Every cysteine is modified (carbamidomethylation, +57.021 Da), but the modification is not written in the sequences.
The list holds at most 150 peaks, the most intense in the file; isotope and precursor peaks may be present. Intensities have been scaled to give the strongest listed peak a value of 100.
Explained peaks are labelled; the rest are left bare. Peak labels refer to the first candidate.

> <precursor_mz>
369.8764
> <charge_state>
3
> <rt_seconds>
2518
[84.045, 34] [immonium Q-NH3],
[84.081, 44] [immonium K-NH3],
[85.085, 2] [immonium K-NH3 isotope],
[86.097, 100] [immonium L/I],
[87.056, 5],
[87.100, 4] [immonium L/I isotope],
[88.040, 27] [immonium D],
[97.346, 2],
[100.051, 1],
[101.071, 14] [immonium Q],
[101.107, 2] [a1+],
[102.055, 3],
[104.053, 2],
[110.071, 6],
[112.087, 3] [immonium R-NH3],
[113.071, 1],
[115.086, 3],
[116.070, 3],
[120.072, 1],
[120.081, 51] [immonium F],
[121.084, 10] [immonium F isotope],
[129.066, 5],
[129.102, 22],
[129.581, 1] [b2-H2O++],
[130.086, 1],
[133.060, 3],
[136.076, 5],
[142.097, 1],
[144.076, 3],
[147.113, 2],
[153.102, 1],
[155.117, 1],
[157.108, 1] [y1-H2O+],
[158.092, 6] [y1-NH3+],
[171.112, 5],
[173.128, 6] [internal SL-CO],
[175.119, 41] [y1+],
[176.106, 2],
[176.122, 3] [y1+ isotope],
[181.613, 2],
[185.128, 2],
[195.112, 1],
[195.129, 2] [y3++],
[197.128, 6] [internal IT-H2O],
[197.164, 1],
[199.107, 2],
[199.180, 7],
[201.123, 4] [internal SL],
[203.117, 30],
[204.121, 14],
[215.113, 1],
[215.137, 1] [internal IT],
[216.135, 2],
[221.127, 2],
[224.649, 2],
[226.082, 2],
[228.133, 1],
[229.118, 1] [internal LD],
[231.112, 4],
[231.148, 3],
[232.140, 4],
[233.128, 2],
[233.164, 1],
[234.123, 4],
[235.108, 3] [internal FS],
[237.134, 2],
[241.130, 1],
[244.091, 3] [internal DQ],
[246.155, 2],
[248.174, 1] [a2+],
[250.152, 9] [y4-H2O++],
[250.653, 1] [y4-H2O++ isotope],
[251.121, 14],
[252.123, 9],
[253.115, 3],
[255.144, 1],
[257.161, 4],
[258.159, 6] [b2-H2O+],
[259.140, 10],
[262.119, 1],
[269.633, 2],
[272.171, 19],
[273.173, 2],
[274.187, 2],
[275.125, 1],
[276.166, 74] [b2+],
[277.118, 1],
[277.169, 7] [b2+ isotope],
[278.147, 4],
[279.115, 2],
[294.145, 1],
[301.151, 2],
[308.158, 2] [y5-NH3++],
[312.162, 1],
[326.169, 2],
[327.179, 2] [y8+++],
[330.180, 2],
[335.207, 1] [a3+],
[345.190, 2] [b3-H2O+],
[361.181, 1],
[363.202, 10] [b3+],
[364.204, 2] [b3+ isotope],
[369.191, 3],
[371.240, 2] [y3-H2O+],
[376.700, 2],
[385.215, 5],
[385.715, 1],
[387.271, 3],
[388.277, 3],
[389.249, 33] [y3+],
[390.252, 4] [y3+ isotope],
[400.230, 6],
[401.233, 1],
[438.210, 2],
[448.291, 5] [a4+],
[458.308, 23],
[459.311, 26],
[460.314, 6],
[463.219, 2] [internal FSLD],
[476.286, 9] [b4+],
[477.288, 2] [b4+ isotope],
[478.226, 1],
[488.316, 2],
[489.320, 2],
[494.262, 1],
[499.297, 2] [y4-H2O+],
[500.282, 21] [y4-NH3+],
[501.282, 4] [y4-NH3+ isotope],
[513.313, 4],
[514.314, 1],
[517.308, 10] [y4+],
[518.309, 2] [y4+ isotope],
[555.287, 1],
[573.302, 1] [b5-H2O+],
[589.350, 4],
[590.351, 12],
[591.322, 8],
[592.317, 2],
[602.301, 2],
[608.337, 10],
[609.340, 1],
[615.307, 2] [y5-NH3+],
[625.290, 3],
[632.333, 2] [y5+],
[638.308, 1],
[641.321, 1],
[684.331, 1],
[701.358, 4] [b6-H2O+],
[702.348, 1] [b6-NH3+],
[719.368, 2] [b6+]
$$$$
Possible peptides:
* KFSLDQITR (confidence 0.99)
Modifications: none | Precursor error: -0.9 ppm | Neutral mass: 1106.607 Da

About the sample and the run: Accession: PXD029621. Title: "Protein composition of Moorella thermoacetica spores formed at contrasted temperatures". This sample is of Moorella thermoacetica ATCC 39073 origin. The sample: strain: ATCC 39073; material: spores; treatment: sporulation at 55 °C; medium: meat liver agar; extract: total spore protein extract. Proteolysis: trypsin. MS instrument: Exactive Plus | fragmentation: HCD.